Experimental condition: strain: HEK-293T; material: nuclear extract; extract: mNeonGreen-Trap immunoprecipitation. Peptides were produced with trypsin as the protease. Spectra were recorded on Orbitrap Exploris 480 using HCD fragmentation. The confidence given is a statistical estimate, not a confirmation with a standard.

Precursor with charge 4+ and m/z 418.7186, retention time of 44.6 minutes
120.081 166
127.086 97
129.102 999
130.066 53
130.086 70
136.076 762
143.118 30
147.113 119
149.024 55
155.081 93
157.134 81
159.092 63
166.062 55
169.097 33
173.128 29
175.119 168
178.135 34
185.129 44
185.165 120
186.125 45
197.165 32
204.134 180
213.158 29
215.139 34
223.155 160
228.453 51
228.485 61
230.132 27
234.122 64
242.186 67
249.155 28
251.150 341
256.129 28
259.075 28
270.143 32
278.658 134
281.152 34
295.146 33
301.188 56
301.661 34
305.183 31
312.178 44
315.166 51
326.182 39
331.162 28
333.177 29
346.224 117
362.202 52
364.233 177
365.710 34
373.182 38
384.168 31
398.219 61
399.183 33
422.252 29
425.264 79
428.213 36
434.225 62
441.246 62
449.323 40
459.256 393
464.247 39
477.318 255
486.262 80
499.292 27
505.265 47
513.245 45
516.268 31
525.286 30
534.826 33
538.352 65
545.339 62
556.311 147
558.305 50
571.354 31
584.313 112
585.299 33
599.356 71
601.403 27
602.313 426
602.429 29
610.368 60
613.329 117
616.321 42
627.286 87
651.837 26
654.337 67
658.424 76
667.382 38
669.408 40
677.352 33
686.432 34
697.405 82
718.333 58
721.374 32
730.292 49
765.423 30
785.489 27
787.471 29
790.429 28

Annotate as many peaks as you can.
ion	m/z
imm. F	120.081
y1-H2O	129.102
y1-NH3	130.086
y1	147.113
y2-H2O	186.125
y2	204.134
a2	223.155
b2	251.150
internal PAT	270.143
y6 2+	301.661
y3-H2O	315.166
y3	333.177
y7 2+	365.710
b3	398.219
y8 2+	422.252
y4	434.225
y5	505.265
b4	513.245
y6	602.313
b5	627.286
b6	730.292

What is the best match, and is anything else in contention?
1. LHFDNCVLKPATEGK (confidence 99%)